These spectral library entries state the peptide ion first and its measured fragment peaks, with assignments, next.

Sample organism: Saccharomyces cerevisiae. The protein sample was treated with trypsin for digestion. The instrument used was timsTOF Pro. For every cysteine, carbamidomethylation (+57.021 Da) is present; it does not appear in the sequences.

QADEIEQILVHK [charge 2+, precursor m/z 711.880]
-----
284.171; 0.12 y2
298.108; 0.02 b3-NH3
318.142; 0.03
343.160; 0.02
361.114; 0.05
383.240; 0.05 y3
414.279; 0.02
416.181; 0.02
426.158; 0.02 b4-H2O
427.142; 0.06 b4-NH3
427.153; 0.02
444.171; 0.05 b4
454.220; 0.02
476.259; 0.02
496.326; 0.07 y4
502.263; 0.02
516.286; 0.02
540.229; 0.05 b5-NH3
544.290; 0.02
557.258; 0.03 b5
575.260; 0.02
583.336; 0.02
589.247; 0.02
603.327; 0.03 y10-H2O^2
609.407; 0.05 y5
610.369; 0.02
612.298; 0.02
612.332; 0.04 y10^2
619.381; 0.02
647.852; 0.04 y11^2
655.337; 0.02
669.300; 0.02
670.272; 0.02
672.334; 0.04
676.825; 0.02
676.845; 0.02
681.839; 0.02
690.367; 0.02
694.370; 0.02
694.874; 0.03
695.347; 0.02
702.432; 0.02
703.946; 0.02
719.459; 0.02
736.409; 0.02
737.458; 0.10 y6
738.411; 0.02
770.439; 0.06
772.444; 0.03
833.496; 0.02
866.504; 0.15 y7
910.355; 0.02
940.505; 0.02
979.599; 0.04 y8
980.589; 0.03
1030.547; 0.05
1088.574; 0.03
1224.666; 0.02
1250.637; 0.07
1258.635; 0.06 b11-H2O
1404.736; 1.00
1421.688; 0.16
1422.750; 0.86 precursor
1423.661; 0.05
-----
Probability: 99%

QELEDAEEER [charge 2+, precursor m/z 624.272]
-----
228.132; 0.21
244.136; 0.15
260.103; 0.16
293.127; 0.17
326.153; 0.06
337.124; 0.13
355.171; 0.05
370.128; 0.15
380.156; 0.08
390.960; 0.02
403.219; 0.20
414.205; 0.09
425.263; 0.07
432.260; 0.14
433.195; 0.06
433.224; 0.14
443.222; 0.10
462.256; 0.10
465.207; 0.11
480.251; 0.10
483.206; 0.08 b4-NH3
486.738; 0.10
487.213; 0.12 y8-NH3^2
545.225; 0.10 y4-NH3
546.762; 0.13
550.750; 0.17
562.246; 0.28 y4
589.746; 0.18
597.246; 0.12 b5-H2O
598.239; 0.17 b5-NH3
605.817; 0.13
608.772; 0.14
614.786; 0.09
615.268; 0.92 b5
615.769; 1.00 precursor-NH3^2
615.812; 0.33
617.869; 0.09
618.294; 0.08
626.994; 0.02
633.288; 0.08 y5
634.220; 0.13
634.280; 0.07
634.312; 0.10
648.378; 0.07
670.288; 0.07
685.205; 0.15
710.264; 0.02
711.340; 0.11
712.273; 0.14
748.310; 0.70 y6
749.838; 0.04
797.380; 0.13
798.292; 0.06
859.338; 0.13 y7-H2O
871.406; 0.04
877.349; 0.46 y7
877.370; 0.08
932.483; 0.03
961.453; 0.10
990.433; 0.27 y8
991.452; 0.21
996.936; 0.02
1019.500; 0.03
1119.486; 0.10 y9
-----
Probability: 99%